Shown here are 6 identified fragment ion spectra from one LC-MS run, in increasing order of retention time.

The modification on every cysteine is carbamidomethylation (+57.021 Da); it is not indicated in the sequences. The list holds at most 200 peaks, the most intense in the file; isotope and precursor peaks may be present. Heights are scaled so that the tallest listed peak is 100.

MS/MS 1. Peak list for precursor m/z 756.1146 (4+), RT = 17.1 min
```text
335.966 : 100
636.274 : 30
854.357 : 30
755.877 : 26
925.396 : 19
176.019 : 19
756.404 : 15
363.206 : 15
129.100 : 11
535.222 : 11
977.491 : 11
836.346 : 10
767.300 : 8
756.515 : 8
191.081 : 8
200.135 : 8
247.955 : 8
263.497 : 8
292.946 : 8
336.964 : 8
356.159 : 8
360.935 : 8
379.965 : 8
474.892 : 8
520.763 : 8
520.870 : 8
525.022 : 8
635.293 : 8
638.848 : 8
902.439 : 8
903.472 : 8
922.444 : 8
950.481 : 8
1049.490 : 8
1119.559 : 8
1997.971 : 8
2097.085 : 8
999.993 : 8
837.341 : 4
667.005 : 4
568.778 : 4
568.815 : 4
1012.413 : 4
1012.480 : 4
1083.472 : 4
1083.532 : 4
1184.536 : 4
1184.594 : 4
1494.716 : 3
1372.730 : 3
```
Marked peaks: 363.206 b3, 535.222 y4, 636.274 y5, 836.346 y7-H2O, 854.357 y7, 925.396 y8, 1119.559 b22-NH3 2+, 1184.594 b23-H2O 2+, 1372.730 b12, 1997.971 b19, 2097.085 b20
Best candidate: AKYPDLPIHVHTHDSAGTGVASMTECAR
Confidence: 0.90

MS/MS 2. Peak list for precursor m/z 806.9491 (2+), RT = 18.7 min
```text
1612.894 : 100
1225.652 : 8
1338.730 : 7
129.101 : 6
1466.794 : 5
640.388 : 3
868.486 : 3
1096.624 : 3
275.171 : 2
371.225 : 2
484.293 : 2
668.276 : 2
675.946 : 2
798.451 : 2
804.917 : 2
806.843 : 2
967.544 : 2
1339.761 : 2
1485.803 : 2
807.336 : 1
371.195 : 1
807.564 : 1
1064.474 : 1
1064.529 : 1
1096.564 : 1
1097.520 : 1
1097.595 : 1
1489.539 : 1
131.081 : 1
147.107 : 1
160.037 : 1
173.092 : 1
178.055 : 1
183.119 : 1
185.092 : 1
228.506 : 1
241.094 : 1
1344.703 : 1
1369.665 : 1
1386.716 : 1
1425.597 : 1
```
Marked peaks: 129.101 y1-H2O, 275.171 y2, 371.195 internal-IQE, 371.225 y3-NH3, 640.388 b5, 798.451 prec-NH3 2+, 868.486 b7, 967.544 b8, 1096.624 b9, 1225.652 b10, 1338.730 b11, 1386.716 y11, 1466.794 b12, 1612.894 prec
Best candidate: LIQERIDVEELQK
Confidence: 0.99

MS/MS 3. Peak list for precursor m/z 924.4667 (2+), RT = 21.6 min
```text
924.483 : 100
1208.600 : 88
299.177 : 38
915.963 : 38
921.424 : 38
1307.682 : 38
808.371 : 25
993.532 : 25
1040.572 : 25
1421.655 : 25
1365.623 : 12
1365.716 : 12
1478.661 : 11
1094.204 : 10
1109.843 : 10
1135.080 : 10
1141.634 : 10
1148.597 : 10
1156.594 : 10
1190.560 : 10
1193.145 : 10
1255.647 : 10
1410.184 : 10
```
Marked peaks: 299.177 b3, 808.371 y7, 915.963 prec-NH3 2+, 924.483 prec 2+, 1040.572 b12, 1141.634 b13, 1190.560 y11-H2O, 1208.600 y11, 1307.682 y12
Best candidate: AINAGGGVSTVLTQDGMTR
Confidence: 0.90

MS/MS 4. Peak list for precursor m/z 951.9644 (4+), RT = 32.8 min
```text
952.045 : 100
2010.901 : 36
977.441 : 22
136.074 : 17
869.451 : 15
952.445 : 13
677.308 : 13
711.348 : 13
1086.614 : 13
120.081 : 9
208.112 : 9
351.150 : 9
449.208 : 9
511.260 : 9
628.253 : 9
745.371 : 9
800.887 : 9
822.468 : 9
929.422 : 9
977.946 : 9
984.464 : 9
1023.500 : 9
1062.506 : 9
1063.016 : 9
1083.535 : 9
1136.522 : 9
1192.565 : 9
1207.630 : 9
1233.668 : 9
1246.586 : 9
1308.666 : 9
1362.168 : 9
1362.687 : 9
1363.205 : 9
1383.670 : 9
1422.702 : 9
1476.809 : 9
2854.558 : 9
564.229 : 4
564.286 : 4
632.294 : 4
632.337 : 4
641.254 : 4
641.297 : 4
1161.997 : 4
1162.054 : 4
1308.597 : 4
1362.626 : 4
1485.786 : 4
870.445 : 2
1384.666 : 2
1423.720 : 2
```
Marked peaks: 120.081 F immonium, 136.074 Y immonium, 449.208 b4, 564.229 b5, 677.308 b6, 711.348 b12 2+, 869.451 y7, 977.441 y17 2+, 977.946 y17 2+ isotope, 984.464 y8, 1023.500 b18-H2O 2+, 1062.506 y19 2+, 1063.016 y19 2+ isotope, 1083.535 y9, 1192.565 y21 2+, 1246.586 y10, 1308.597 b11, 1362.168 y24 2+, 1383.670 y11, 1384.666 y11 isotope, 2010.901 y18
Best candidate: DAYVDLYNKPEILFLGPDEGTAHYVDWATQHAR
Confidence: 0.90

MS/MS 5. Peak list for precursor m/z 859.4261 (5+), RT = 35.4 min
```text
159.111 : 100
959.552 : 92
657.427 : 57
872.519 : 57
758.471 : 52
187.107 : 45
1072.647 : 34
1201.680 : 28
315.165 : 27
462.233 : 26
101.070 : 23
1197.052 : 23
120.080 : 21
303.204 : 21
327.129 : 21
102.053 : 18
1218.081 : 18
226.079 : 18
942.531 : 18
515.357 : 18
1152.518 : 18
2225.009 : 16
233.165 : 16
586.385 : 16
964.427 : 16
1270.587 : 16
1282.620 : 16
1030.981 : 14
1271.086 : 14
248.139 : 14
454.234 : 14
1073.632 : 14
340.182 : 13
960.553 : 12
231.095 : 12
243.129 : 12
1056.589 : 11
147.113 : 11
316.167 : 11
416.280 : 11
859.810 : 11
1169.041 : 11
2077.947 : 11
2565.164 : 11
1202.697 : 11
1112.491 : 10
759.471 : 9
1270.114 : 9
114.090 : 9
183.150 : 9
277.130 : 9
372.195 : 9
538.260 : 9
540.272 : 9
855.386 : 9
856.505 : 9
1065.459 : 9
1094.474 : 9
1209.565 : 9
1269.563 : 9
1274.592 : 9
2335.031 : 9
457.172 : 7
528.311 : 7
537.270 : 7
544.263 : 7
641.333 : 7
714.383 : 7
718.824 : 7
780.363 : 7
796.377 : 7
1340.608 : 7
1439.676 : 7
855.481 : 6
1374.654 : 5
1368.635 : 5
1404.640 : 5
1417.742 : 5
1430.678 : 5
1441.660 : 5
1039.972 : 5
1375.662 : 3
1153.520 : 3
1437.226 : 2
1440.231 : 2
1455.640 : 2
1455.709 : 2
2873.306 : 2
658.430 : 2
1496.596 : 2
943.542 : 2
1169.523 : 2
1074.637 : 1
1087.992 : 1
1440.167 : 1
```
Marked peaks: 101.070 Q immonium, 120.080 F immonium, 147.113 y1, 159.111 a2, 187.107 b2, 231.095 internal-TE, 303.204 y3, 315.165 b3, 316.167 b3 isotope, 416.280 y4, 462.233 b4, 515.357 y5, 528.311 y11-NH3 2+, 586.385 y6, 657.427 y7, 658.430 y7 isotope, 758.471 y8, 759.471 y8 isotope, 855.481 y9-NH3, 872.519 y9, 942.531 y10-NH3, 943.542 y10-NH3 isotope, 959.552 y10, 960.553 y10 isotope, 1072.647 y11, 1201.680 y12, 1269.563 b11, 1374.654 b23 2+, 1430.678 b24-NH3 2+
Best candidate: SVQFIEDSFDTINKHHYDVDFPIENTELSNTAAVLGVK
Confidence: 0.90

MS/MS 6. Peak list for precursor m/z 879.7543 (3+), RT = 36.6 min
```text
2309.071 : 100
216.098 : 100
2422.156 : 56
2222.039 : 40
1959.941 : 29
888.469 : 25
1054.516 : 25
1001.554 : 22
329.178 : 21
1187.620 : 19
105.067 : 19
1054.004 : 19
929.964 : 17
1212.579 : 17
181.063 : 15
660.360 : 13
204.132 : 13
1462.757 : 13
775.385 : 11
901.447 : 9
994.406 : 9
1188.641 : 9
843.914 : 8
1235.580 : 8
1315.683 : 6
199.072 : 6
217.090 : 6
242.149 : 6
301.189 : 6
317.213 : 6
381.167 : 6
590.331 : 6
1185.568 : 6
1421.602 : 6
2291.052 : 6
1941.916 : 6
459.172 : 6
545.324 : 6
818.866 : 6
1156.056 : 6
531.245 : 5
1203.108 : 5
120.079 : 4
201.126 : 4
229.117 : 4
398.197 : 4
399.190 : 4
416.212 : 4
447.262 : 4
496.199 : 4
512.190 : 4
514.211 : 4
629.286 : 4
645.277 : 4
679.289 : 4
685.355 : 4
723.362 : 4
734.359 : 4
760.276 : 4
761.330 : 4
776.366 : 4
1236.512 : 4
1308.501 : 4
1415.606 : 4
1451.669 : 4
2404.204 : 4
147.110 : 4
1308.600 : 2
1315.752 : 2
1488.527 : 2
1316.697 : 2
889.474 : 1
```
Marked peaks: 120.079 F immonium, 147.110 y1, 199.072 b2-NH3, 204.132 y2, 216.098 b2, 229.117 internal-ID, 242.149 internal-QL, 301.189 a3, 317.213 y3, 329.178 b3, 398.197 b4-H2O, 399.190 b4-NH3, 416.212 b4, 459.172 internal-DDVE, 514.211 b5-NH3, 531.245 b5, 545.324 y5, 660.360 y6, 723.362 y12-NH3 2+, 775.385 y7, 818.866 b14 2+, 843.914 y14 2+, 888.469 y8, 889.474 y8 isotope, 901.447 y15 2+, 929.964 y16 2+, 1001.554 y9, 1054.004 y18 2+, 1187.620 y10, 1315.683 y11, 1316.697 y11 isotope, 1462.757 y12, 1941.916 y17-H2O, 1959.941 y17, 2222.039 y19, 2291.052 y20-H2O, 2309.071 y20, 2422.156 y21
Best candidate: SQLSDFTGDSHFQWIIDDVELGK
Confidence: 0.99

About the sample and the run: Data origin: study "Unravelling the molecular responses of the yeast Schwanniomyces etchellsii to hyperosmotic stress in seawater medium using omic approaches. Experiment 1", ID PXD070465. Schwanniomyces etchellsii was grown in freshwater-based (YPD) or seawater-based (SW-YPD) medium and sampled at different growth stages. Proteomes were compared to find molecular features behind its halotolerance. Experimental condition: organism: Schwanniomyces etchellsii; strain: CECT 11406; material: yeast cells. Proteins were subjected to digestion with trypsin. Source instrument: TripleTOF 6600+.